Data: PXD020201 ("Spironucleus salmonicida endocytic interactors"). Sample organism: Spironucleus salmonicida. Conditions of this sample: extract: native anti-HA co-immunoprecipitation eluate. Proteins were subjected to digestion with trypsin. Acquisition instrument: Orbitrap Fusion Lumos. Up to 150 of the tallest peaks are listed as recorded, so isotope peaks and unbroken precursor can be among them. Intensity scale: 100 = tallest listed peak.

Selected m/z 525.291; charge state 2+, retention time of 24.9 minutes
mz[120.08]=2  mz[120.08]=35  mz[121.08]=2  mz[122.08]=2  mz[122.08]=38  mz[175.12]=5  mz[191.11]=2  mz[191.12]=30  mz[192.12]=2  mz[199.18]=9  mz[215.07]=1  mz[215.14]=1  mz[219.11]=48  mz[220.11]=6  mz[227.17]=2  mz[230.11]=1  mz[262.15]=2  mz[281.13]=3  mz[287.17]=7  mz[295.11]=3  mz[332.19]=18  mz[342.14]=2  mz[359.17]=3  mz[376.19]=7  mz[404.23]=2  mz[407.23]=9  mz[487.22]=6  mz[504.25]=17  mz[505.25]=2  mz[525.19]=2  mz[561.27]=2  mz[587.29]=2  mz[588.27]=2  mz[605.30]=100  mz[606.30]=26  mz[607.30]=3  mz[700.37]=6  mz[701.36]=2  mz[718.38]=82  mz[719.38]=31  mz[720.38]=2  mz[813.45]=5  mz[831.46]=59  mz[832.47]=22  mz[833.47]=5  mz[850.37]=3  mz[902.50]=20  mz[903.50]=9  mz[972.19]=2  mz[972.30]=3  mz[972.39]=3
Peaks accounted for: y_1 +R (175.12); y_2 +S (262.15); y_3 +N (376.19); y_4 +Q (504.25); y_5 +T (605.30); y_6 +L (718.38); y_7 +L (831.46); y_8 +A (902.50); b_2 +FA (219.11); b_3 +L (332.19); y_3-NH3 (359.17); y_4-NH3 (487.22); y_5-H2O (587.29); y_5-NH3 (588.27); y_6-H2O (700.37); y_7-H2O (813.45); y_7-H2O^2 (407.23); a_2 (191.12); int(LL-CO) (199.18); int(LT) (215.14); int(LL) (227.17); int(TQ) (230.11); immonium F (120.08); immonium F iso1 (121.08); a_2 iso1 (192.12); b_2 iso1 (220.11); y_4 iso1 (505.25); y_5 iso1 (606.30); y_5 iso2 (607.30); y_6 iso1 (719.38); y_6 iso2 (720.38); y_7 iso1 (832.47); y_7 iso2 (833.47); y_8 iso1 (903.50)
Peptide: FALLTQNSR
Confidence in the match: 0.99
Modified residues: none | Calculated mass: 1048.5665 Da | Cleavages seen: 8 of 8 | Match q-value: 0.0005 | Source protein: EF-hand domain-containing protein (SS50377_13996, V6LN10) | Position in protein: 81-89